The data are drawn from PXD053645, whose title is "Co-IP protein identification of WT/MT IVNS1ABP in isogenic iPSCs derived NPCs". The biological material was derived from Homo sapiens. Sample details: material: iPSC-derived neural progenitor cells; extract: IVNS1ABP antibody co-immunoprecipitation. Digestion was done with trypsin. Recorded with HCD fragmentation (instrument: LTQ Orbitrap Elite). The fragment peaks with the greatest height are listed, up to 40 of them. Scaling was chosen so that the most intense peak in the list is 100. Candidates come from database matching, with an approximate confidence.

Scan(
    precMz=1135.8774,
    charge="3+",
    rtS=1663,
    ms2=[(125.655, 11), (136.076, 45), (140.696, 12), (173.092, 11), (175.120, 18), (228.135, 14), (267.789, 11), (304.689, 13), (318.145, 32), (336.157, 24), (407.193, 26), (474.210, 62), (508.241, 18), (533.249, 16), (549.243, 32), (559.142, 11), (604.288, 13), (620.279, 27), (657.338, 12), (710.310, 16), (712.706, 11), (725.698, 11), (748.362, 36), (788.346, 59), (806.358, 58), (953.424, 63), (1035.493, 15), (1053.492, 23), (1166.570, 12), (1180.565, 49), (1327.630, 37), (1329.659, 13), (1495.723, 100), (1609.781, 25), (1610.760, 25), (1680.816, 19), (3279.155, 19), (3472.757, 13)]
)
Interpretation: ATYATSDFTLLELNNAANPAFNLFW(+15.99)AGWDR 0.40; ATYATSDFTLLELNNAANPAFNLFWAGW(+15.99)DR 0.35; something else 0.25
The doubt is over which residue is modified.
Annotation for the first candidate:
imm Y	136.076
b2	173.092
y1	175.120
internal LN	228.135
b3-H2O	318.145
b3	336.157
b4	407.193
b5	508.241
y4	533.249
y5	604.288
b7	710.310
y12^2	748.362
y6-H2O	788.346
y6	806.358
y7	953.424
b10-H2O	1053.492
b11-H2O	1166.570
y9	1180.565
y10	1327.630
y12	1495.723
y13	1609.781
y14	1680.816